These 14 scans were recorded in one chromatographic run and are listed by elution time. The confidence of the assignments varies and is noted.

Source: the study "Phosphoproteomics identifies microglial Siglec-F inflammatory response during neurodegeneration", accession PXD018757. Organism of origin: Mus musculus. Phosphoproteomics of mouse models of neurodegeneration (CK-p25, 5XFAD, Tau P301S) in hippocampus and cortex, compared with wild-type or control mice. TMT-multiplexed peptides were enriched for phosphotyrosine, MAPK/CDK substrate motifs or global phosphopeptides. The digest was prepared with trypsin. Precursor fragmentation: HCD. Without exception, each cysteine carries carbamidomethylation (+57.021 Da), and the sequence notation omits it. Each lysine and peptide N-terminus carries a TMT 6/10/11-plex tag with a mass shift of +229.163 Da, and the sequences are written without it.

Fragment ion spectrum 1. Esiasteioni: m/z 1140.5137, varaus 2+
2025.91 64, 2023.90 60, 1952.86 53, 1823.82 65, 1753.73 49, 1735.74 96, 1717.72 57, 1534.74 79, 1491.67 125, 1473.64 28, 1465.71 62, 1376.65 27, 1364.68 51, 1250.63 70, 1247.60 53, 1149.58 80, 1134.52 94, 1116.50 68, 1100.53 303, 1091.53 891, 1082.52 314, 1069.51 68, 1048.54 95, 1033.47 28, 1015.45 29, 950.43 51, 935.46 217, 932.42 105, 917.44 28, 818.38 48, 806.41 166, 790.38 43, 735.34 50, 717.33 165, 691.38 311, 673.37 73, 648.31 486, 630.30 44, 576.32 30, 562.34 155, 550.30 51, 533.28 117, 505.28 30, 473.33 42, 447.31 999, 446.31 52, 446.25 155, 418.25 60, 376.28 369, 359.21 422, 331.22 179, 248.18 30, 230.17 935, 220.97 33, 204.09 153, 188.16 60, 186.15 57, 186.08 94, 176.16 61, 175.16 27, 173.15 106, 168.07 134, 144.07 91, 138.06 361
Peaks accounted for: y1 +K 376.28, y2 +A 447.31, y3 +D 562.34, y4 +E 691.38, y5 +D 806.41, y6 +E 935.46, y7 +I 1048.54, y8 +T 1149.58, y9 +T 1250.63, y10 +N 1364.68, b1 +E 359.21, b2 +S 446.25, b3 +S 533.28, b4 +D 648.31, b5 +S 735.34, y4-H2O 673.37, y6-H2O 917.44, y12-H3PO4 1534.74, y15-H3PO4 1823.82, b4-H2O 630.30, b5-H2O 717.33, b6-H3PO4 818.38, b7-H3PO4 932.42, b8-H3PO4 1033.47, b9-H3PO4 1134.52, b10-H3PO4 1247.60, b11-H3PO4 1376.65, b12-H3PO4 1491.67, b14-H3PO4 1735.74, a1 331.22, a2 418.25, a3 505.28, parent-H3PO4++ 1091.53, tag ion 230.17
Potential peptides:
  ESSDST(+79.97)NTTIEDEDAK (80%)
  ESSDS(+79.97)TNTTIEDEDAK (15%)

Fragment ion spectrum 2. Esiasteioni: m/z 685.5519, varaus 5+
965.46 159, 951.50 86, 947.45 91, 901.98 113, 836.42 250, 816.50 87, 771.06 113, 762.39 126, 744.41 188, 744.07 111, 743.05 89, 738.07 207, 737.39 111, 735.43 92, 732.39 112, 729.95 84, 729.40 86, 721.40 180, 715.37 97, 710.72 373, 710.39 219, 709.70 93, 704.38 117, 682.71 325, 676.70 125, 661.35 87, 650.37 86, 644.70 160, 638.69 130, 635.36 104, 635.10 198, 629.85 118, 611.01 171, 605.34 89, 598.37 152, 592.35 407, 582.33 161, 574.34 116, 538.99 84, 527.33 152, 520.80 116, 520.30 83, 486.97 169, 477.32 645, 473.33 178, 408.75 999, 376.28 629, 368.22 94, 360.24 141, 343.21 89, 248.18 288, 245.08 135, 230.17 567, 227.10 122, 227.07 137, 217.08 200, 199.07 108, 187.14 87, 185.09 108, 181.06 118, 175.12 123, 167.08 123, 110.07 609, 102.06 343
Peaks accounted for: y1 +K 376.28, y2 +T 477.32, y3 +D 592.35, y4 +E 721.40, y5 +D 836.42, y6 +E 965.46, b3 +KND 816.50, b3++ 408.75, b7++ 729.95, b7+++ 486.97, b13+++ 715.37, y3-H2O 574.34, y6-H2O 947.45, immonium E 102.06, tag ion 230.17
Potential peptides:
  KNDGVKESS(+79.97)ESTNTTIEDEDTK (20%)
  KNDGVKESSES(+79.97)TNTTIEDEDTK (20%)
  KNDGVKES(+79.97)SESTNTTIEDEDTK (15%)
  KNDGVKESSEST(+79.97)NTTIEDEDTK (10%)

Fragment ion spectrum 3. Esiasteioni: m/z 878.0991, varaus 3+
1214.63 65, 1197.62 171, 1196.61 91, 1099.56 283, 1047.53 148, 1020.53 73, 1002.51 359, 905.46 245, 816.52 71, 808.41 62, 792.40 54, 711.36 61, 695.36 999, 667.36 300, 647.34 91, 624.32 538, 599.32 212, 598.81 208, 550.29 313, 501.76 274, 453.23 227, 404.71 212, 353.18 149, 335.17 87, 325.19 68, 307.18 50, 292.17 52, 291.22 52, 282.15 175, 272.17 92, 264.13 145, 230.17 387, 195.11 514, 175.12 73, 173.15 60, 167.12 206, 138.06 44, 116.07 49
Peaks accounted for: y1 +R 175.12, b4 624.32, b5 +A 695.36, b6 +P 792.40, b9 +PSA 1047.53, y7-H3PO4 711.36, y8-H3PO4 808.41, y8-H3PO4++ 404.71, y9-H3PO4 905.46, y9-H3PO4++ 453.23, y10-H3PO4 1002.51, y10-H3PO4++ 501.76, y11-H3PO4 1099.56, y11-H3PO4++ 550.29, y12-H3PO4 1196.61, y12-H3PO4++ 598.81, y13-H3PO4++ 647.34, a5 667.36, internal PP-CO 167.12, internal PP 195.11, internal PPS-H2O 264.13, internal PPS 282.15, internal PPP 292.17, internal APPS 353.18, tag ion 230.17, y12-H3PO4++ isotope 599.32
Potential peptides:
  SSYGAPPSAPPPPPPPPPQGGS(+79.97)QR (99%)

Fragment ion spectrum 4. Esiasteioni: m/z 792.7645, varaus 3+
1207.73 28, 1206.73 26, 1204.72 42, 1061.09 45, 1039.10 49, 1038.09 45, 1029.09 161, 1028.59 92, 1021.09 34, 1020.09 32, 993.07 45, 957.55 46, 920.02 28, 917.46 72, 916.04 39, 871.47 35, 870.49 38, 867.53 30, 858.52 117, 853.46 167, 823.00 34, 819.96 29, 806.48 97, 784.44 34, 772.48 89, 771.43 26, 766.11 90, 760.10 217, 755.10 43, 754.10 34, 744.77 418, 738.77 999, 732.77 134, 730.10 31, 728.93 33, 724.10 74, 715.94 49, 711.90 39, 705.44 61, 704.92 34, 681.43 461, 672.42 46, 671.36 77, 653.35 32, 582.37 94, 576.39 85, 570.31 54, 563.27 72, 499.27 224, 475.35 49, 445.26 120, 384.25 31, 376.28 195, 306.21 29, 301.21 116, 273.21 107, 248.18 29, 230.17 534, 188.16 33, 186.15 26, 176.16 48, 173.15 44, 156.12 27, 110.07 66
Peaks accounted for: y1 +K 376.28, y2 +V 475.35, y3 +T 576.39, y4 +E 705.44, y5 +T 806.48, y6++ +K 582.37, y8++ +PT 681.43, b1 +A 301.21, b3 +M(+15.99)D 563.27, y8-H2O++ 672.42, y9-H3PO4++ 715.94, y10-H3PO4++ 772.48, y11-H3PO4++ 823.00, y12-H3PO4++ 858.52, y13-H3PO4++ 916.04, b2-CH4SO 384.25, b3-CH4SO 499.27, b4-CH4SO 570.31, b5-CH4SO 671.36, b6-CH4SO 784.44, b7-H3PO4 917.46, a1 273.21, parent-H3PO4+++ 760.10, parent-CH4SO+++ 771.43, tag ion 230.17
Potential peptides:
  AM(+15.99)DATLS(+79.97)PTKTETVK (95%)

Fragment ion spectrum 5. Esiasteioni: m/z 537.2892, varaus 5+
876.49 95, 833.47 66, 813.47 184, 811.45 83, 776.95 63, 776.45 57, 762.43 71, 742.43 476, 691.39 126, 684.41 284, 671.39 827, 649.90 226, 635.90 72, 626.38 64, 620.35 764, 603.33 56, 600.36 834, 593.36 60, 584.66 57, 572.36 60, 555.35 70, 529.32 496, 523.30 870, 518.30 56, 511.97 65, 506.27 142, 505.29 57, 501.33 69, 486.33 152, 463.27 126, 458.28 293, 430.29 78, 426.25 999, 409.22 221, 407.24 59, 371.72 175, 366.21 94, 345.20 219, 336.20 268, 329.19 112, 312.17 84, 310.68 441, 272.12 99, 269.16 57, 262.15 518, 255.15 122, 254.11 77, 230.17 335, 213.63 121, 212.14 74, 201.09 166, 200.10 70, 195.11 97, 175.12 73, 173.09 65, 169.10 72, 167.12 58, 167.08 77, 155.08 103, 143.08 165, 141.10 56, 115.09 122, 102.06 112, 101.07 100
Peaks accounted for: y1 +R 175.12, y3 +GP 329.19, y4 +P 426.25, y4++ 213.63, y5 +P 523.30, y5++ 262.15, y6 +P 620.35, y6++ 310.68, y7 +A 691.39, y8 +A 762.43, y9 +A 833.47, b1 +D 345.20, b2 +L 458.28, b3 +A 529.32, b4 +A 600.36, b5 +A 671.39, b6 +A 742.43, b7 +A 813.47, b9++ +QK 649.90, y2-NH3 255.15, y3-NH3 312.17, y4-NH3 409.22, y5-NH3 506.27, y6-NH3 603.33, b10-H3PO4++ 684.41, b12-H3PO4++ 776.45, b14-H3PO4++ 876.49, a2 430.29, a3 501.33, a4 572.36, internal AA-CO 115.09, internal AP-CO 141.10, internal AA 143.08, internal PG 155.08, internal PP-CO 167.12, internal AP 169.10, internal AE-CO 173.09, internal PP 195.11, internal AQ 200.10, internal AE 201.09, internal AEA-H2O 254.11, internal AEA 272.12, internal QK 486.33, immonium Q 101.07, immonium E 102.06, tag ion 230.17, b12-H3PO4++ isotope 776.95
Potential peptides:
  DLAAAAAQKS(+79.97)PSAEAAAPPPGPR (95%)

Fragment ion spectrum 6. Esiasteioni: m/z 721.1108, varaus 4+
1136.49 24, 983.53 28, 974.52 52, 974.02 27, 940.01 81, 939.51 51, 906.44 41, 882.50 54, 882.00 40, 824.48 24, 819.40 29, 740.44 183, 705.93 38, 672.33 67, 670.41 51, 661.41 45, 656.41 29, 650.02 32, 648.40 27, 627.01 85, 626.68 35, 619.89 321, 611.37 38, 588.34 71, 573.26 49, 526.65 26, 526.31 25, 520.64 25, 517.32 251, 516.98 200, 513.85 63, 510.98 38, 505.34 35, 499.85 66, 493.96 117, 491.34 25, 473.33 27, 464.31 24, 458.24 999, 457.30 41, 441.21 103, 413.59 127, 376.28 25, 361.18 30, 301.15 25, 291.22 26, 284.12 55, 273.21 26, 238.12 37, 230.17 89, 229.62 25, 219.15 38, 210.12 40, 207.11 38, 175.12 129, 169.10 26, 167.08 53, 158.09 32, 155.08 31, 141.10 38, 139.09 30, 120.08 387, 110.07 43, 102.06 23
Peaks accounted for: y1 +R 175.12, y3 +GE 361.18, y4 +P 458.24, y4++ 229.62, y5 +D 573.26, y6 +V 672.33, y7 +F 819.40, y8 +S 906.44, y10 +DD 1136.49, b4++ 464.31, b5++ +V 513.85, b7++ +PD 619.89, b7+++ 413.59, b8++ +T 670.41, b9++ +A 705.93, y1-NH3 158.09, y4-NH3 441.21, b5-NH3++ 505.34, b7-NH3++ 611.37, b8-H2O++ 661.41, b10-H3PO4++ 740.44, b12-H3PO4++ 824.48, b13-H3PO4++ 882.00, b14-H3PO4++ 939.51, internal PA-CO 141.10, internal PG 155.08, internal PA 169.10, internal PAD 284.12, immonium E 102.06, immonium F 120.08, tag ion 230.17, b13-H3PO4++ isotope 882.50, b14-H3PO4++ isotope 940.01
Potential peptides:
  RKPSVPDTAS(+79.97)PADDSFVDPGER (98%)

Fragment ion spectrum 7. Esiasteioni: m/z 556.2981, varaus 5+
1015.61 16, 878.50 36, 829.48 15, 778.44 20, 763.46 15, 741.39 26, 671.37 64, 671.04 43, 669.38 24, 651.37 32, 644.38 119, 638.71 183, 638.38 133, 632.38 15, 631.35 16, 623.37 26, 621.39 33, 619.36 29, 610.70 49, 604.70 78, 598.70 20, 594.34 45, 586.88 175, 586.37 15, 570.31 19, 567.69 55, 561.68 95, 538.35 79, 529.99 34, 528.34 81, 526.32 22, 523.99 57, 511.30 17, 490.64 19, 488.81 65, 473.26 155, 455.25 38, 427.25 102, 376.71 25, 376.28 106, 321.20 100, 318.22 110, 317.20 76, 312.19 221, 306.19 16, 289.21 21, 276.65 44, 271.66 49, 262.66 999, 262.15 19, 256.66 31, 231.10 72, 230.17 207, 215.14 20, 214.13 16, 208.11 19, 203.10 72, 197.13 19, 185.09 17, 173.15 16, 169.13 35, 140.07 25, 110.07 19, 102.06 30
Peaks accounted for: y1 +K 376.28, y3 +QD 619.36, y4++ +K 488.81, y5++ +V 538.35, y6++ +P 586.88, y11+++ 594.34, y13+++ +TE 671.04, b1 +S 317.20, y7-H3PO4++ 621.39, b3-H3PO4 473.26, b4-H3PO4 570.31, b5-H3PO4 669.38, a1 289.21, immonium E 102.06, tag ion 230.17, y13+++ isotope 671.37
Potential peptides:
  SSS(+79.97)PVTELTARS(+79.97)PVKQDK (75%)
  SS(+79.97)SPVTELTARS(+79.97)PVKQDK (15%)

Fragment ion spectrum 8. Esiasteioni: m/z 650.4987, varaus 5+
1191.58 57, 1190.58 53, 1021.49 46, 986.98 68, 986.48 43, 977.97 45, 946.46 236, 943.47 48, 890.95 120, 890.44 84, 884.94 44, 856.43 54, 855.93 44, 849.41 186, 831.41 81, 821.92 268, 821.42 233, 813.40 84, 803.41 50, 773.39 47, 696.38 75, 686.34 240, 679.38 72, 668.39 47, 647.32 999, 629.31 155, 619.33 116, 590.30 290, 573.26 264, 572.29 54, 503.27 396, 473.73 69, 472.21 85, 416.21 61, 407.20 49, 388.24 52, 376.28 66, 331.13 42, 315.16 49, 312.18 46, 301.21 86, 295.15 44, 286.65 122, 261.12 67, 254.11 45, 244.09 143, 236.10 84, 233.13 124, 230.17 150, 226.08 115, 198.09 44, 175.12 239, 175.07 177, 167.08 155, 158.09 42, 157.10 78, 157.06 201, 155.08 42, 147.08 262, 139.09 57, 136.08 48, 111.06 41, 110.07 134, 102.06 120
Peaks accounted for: y1 +R 175.12, y2 +H 312.18, y3 +C 472.21, y4 +T 573.26, y5 +I 686.34, y6 +Y 849.41, y7 +P 946.46, y7++ 473.73, y9 +PF 1190.58, y13++ 821.42, b1 +A 301.21, b2 +S 388.24, b3 +D 503.27, b4 +S 590.30, b5 +G 647.32, b7 +PS 831.41, y1-NH3 158.09, y2-NH3 295.15, y14-H3PO4++ 855.93, y17-H3PO4++ 986.48, b4-H2O 572.29, b5-H2O 629.31, b7-H2O 813.40, a5 619.33, a7 803.41, internal SS-CO 147.08, internal GP 155.08, internal SS-H2O 157.06, internal SS 175.07, internal PY-CO 233.13, internal PY 261.12, internal PPRTPF 696.38, immonium H 110.07, immonium Y 136.08, tag ion 230.17, y13++ isotope 821.92, y14-H3PO4++ isotope 856.43, y17-H3PO4++ isotope 986.98, y9 isotope 1191.58
Potential peptides:
  ASDSGPSSSSSSSSS(+79.97)PPRTPFPYITCHR (85%)

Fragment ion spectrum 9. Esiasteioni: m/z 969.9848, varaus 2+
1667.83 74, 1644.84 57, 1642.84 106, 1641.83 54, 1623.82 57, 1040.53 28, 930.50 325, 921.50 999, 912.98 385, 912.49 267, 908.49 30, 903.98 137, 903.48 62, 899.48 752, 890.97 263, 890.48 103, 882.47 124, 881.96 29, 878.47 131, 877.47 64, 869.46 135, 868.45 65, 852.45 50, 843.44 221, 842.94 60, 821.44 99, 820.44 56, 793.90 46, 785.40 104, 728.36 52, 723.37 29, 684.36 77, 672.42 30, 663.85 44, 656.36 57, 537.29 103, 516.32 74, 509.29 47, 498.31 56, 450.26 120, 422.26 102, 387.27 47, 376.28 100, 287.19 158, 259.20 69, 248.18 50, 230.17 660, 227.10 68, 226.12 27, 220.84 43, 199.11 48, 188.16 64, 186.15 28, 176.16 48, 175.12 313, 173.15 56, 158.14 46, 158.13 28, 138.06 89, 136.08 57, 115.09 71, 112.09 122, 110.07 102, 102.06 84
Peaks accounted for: y1 +R 175.12, y3 +IV 387.27, y4 +E 516.32, y5 +R 672.42, b1 +G 287.19, b2 +Y 450.26, b3 +S 537.29, b4 +F 684.36, b5 +T 785.40, y4-H2O 498.31, b6-H3PO4 868.45, b8-H3PO4 1040.53, a1 259.20, a2 422.26, a3 509.29, a4 656.36, immonium E 102.06, immonium R-NH3 112.09, immonium Y 136.08, tag ion 230.17
Potential peptides:
  GYSFTT(+79.97)TAEREIVR (50%)
  GYSFTTT(+79.97)AEREIVR (45%)

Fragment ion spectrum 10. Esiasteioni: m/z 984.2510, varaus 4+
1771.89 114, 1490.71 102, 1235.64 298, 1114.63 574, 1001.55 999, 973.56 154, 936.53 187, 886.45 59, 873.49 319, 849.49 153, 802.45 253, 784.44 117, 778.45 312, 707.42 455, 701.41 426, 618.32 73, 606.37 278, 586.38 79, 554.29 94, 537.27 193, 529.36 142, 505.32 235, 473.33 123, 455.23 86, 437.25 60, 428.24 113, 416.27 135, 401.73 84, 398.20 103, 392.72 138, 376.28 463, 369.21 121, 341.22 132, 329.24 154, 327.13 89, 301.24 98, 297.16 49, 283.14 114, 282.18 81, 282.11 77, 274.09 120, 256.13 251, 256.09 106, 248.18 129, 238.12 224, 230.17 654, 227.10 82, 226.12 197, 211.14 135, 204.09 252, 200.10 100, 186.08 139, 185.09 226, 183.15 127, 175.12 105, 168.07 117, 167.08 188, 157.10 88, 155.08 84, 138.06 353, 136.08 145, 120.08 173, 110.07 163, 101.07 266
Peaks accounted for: y1 +K 376.28, y2 +E 505.32, y3 +T 606.37, y4 +T 707.42, y5 +A 778.45, y6 +A 849.49, y7 +S 936.53, y10 +PSD 1235.64, y10++ 618.32, b1 +V 329.24, b2 +S 416.27, b3 +L 529.36, b4 +G 586.38, b5 +D 701.41, b6 +T 802.45, b7 +A 873.49, b8 +Q 1001.55, b9 +I 1114.63, y13-H3PO4 1490.71, y16-H3PO4 1771.89, y16-H3PO4++ 886.45, b6-H2O 784.44, a1 301.24, a8 973.56, internal GP 155.08, internal PS-CO 157.10, internal PS-H2O 167.08, internal IP-CO 183.15, internal PS 185.09, internal AQ 200.10, internal IP 211.14, internal PQ 226.12, internal PSA-H2O 238.12, internal PSA 256.13, internal PLA 282.18, internal QGP 283.14, internal PQA 297.16, internal IPSA 369.21, internal PQAT 398.20, internal PSALQG 554.29, immonium Q 101.07, tag ion 230.17
Potential peptides:
  VSLGDTAQIPSALQGPQATPLAAS(+79.97)DPSDSAATTEK (75%)
  VSLGDTAQIPSALQGPQAT(+79.97)PLAASDPSDSAATTEK (15%)
  VSLGDTAQIPS(+79.97)ALQGPQATPLAASDPSDSAATTEK (10%)

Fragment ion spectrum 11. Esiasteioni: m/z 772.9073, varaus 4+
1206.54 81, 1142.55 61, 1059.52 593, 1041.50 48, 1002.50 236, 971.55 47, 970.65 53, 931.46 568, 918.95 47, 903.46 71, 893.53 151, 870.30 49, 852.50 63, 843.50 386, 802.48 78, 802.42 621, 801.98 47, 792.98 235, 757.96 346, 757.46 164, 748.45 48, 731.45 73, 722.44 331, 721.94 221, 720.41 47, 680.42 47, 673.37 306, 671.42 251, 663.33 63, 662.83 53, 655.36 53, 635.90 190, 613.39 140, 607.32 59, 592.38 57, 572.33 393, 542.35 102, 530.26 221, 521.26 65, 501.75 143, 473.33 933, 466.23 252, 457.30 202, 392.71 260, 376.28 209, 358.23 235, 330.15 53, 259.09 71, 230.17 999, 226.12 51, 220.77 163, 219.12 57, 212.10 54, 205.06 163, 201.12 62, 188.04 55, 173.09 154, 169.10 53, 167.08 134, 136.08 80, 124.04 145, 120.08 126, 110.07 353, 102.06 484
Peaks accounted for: y1 +K 376.28, y2 +P 473.33, y9++ 720.41, b1 +Q 358.23, b2 +V 457.30, b3 +D 572.33, b4 +T 673.37, b5 +E 802.42, b6 +E 931.46, b7 +A 1002.50, b8 +G 1059.52, b9 +M(+15.99) 1206.54, y3-H3PO4 542.35, y4-H3PO4 613.39, y5-H3PO4 970.65, y7-H3PO4++ 592.38, y8-H3PO4++ 635.90, y9-H3PO4++ 671.42, y10-H3PO4++ 721.94, y11-H3PO4++ 757.46, y12-H3PO4++ 792.98, y13-H3PO4++ 843.50, b4-H2O 655.36, b8-H2O 1041.50, b9-CH4SO 1142.55, a6 903.46, internal TA 173.09, internal VT 201.12, internal GM(+15.99) 205.06, internal EE 259.09, immonium E 102.06, tag ion 230.17, y10-H3PO4++ isotope 722.44
Potential peptides:
  QVDTEEAGM(+15.99)VTAATASNVKAS(+79.97)PK (99%)

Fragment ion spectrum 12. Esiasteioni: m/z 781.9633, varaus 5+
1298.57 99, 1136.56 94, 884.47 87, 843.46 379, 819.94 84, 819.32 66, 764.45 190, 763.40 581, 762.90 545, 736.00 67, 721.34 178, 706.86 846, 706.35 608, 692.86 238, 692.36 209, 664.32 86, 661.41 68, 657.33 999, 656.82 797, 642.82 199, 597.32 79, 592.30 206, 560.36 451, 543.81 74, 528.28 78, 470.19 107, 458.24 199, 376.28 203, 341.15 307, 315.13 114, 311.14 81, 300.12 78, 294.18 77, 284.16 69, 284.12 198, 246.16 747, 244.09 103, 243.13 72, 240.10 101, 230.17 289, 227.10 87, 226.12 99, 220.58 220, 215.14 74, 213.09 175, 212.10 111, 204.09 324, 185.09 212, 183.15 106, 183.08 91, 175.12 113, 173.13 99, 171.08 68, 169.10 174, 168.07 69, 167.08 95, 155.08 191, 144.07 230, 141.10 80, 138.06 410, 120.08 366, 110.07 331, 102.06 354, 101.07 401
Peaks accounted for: y1 +R 175.12, y2 +A 246.16, y4 +PD 458.24, y7 +GHS(+79.97) 819.32, b5 843.46, b9++ 592.30, b10++ +E 656.82, b11++ +V 706.35, b12++ +L 762.90, y6-H3PO4 664.32, y7-H3PO4 721.34, y12-H3PO4 1298.57, internal PGG 212.10, internal GGE 244.09, internal PDA 284.12, internal AGAD 315.13, internal PGGE 341.15, internal PGGEE 470.19, immonium Q 101.07, immonium E 102.06, immonium H 110.07, immonium F 120.08, tag ion 230.17, b10++ isotope 657.33, b11++ isotope 706.86, b12++ isotope 763.40
Potential peptides:
  FLSEHPGGEEVLLEQAGADATESFEDVGHS(+79.97)PDAR (90%)

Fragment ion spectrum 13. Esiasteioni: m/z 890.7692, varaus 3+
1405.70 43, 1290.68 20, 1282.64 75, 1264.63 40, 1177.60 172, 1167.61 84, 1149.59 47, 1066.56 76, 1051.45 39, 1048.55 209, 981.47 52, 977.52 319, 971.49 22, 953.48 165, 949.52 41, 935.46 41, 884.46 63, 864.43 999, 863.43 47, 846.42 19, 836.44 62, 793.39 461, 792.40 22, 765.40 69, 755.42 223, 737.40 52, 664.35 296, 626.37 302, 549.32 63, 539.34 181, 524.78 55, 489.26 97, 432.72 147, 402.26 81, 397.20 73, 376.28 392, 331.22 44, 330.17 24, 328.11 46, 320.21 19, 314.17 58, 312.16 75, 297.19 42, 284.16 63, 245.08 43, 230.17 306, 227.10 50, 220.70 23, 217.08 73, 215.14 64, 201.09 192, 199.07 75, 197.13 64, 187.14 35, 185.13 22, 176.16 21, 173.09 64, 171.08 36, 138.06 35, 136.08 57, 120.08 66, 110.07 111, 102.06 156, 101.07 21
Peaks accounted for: y1 +K 376.28, y2 +Y 539.34, y3 +S 626.37, y4 +E 755.42, y5 +E 884.46, y6 +S(+79.97) 1051.45, b1 +T 331.22, b2 +A 402.26, b3 +F 549.32, b4 +D 664.35, b5 +E 793.39, b6 +A 864.43, b7 +I 977.52, b8 +A 1048.55, b9 +E 1177.60, b10 +L 1290.68, b11 +D 1405.70, y4-H2O 737.40, y6-H3PO4 953.48, y7-H3PO4 1066.56, y8-H3PO4 1167.61, y9-H3PO4 1282.64, b6-H2O 846.42, a5 765.40, a6 836.44, a7 949.52, a9 1149.59, internal EA-CO 173.09, internal AI 185.13, internal TL-CO 187.14, internal TL-H2O 197.13, internal DT-H2O 199.07, internal EA 201.09, internal TL 215.14, internal DT 217.08, internal DE 245.08, internal LDT-H2O 312.16, internal EAI 314.17, internal LDT 330.17, immonium E 102.06, immonium F 120.08, immonium Y 136.08, tag ion 230.17
Potential peptides:
  TAFDEAIAELDTLS(+79.97)EESYK (98%)

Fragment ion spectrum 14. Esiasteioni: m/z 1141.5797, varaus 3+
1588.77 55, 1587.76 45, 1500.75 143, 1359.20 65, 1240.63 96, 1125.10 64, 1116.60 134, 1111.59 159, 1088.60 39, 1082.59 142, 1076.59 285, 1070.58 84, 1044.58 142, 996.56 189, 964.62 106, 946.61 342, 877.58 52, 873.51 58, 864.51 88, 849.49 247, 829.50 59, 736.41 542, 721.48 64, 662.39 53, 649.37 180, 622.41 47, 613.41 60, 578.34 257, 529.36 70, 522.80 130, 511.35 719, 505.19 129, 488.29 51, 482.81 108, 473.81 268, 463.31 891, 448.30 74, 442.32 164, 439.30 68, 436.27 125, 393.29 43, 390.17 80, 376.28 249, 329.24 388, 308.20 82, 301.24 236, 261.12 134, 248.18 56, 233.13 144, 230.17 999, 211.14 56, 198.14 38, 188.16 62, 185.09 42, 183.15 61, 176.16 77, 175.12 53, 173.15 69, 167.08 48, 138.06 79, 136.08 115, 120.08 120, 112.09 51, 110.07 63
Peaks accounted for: y1 +K 376.28, y2 +S 463.31, y3 +D 578.34, y4 +A 649.37, y5 +S 736.41, y6 +L 849.49, y7 +F 996.56, y8 +D 1111.59, y9 +E 1240.63, y11 +PY 1500.75, b1 +V 329.24, b2 +L 442.32, b6++ 488.29, b3-H3PO4 511.35, b5-H3PO4 721.48, b6-H3PO4 877.58, b6-H3PO4++ 439.30, b7-H3PO4 964.62, b7-H2O 1044.58, b7-H3PO4++ 482.81, b7-H2O++ 522.80, b14-H3PO4++ 829.50, a1 301.24, internal SP-H2O 167.08, internal PL-CO 183.15, internal SP 185.09, internal PL 211.14, internal PY-CO 233.13, internal PY 261.12, internal PPL 308.20, internal PYE 390.17, internal PYED 505.19, immonium R-NH3 112.09, immonium F 120.08, immonium Y 136.08, tag ion 230.17
Potential peptides:
  VLS(+79.97)PLRSPPLLGSES(+79.97)PYEDFLSADSK (80%)
  VLS(+79.97)PLRS(+79.97)PPLLGSESPYEDFLSADSK (10%)